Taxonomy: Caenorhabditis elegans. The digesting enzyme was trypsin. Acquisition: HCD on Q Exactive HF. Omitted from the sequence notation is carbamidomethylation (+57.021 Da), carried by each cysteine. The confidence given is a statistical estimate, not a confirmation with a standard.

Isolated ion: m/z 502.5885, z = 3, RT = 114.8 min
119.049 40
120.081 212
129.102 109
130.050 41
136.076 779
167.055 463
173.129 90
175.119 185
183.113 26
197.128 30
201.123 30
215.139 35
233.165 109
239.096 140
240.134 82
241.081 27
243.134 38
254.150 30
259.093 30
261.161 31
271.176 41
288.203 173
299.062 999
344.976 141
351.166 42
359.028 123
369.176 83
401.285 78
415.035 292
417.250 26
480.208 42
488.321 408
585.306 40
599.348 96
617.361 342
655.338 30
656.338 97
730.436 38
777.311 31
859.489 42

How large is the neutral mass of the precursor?
1504.744 Da. Working: subtract the proton mass 1.00728 from the m/z, then multiply by 3.

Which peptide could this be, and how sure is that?
EKEMEELESILR
Estimated confidence: 0.99

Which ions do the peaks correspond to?
mz,ion
488.32,y4
617.36,y5
175.12,y1
288.20,y2
599.35,y5-H2O
369.18,b3-H2O
240.13,b2-H2O
401.29,y3
859.49,y7
271.18,y2-NH3

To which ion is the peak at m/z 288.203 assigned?
m/z 288.203 is y2: the last 2 residues (LR), charge 1+.